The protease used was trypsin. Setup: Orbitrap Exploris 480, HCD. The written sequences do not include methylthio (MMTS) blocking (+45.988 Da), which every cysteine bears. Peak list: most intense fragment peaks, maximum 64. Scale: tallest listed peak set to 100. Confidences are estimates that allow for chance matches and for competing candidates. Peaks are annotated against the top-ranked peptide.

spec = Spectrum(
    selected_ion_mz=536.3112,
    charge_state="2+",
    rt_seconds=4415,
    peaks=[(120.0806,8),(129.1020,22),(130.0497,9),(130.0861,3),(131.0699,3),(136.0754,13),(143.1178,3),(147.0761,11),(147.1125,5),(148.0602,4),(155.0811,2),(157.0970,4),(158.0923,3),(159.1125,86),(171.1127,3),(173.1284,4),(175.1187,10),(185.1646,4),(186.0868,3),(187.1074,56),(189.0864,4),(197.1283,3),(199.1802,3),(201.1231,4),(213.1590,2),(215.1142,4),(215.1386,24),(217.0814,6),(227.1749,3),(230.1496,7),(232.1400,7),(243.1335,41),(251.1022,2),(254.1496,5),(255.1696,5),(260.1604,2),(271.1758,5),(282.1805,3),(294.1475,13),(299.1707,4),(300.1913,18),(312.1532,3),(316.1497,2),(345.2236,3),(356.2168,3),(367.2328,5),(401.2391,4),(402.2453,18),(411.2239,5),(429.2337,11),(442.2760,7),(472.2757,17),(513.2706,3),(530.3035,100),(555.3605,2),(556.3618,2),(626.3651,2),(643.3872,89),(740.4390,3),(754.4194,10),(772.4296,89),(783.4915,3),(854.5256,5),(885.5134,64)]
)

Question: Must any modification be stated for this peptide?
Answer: No, there is none to report.

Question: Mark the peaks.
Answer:
- y6, 530.3035
- y7, 643.3872
- y8, 772.4296
- a2, 159.1125
- y9, 885.5134
- b2, 187.1074
- internal IE, 243.1335
- internal IE-CO, 215.1386
- b3, 300.1913
- y4, 402.2453
- b4, 429.2337
- y8-H2O, 754.4194
- y1, 175.1187
- y2, 232.1400
- b4-H2O, 411.2239
- internal LGAG, 299.1707
- y2-NH3, 215.1142
- internal VI-CO, 185.1646
- a4, 401.2391
- internal LG-CO, 143.1178
- internal GAG, 186.0868
- b3-H2O, 282.1805
- y1-NH3, 158.0923
- y3, 345.2236
- internal LG, 171.1127
- internal IEL, 356.2168
- y7-NH3, 626.3651
- internal VI, 213.1590

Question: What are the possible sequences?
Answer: SVIELGAGIGR
Confidence in the match: secure

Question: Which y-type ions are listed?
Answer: y1, y2, y3, y4, y6, y7, y8 and y9.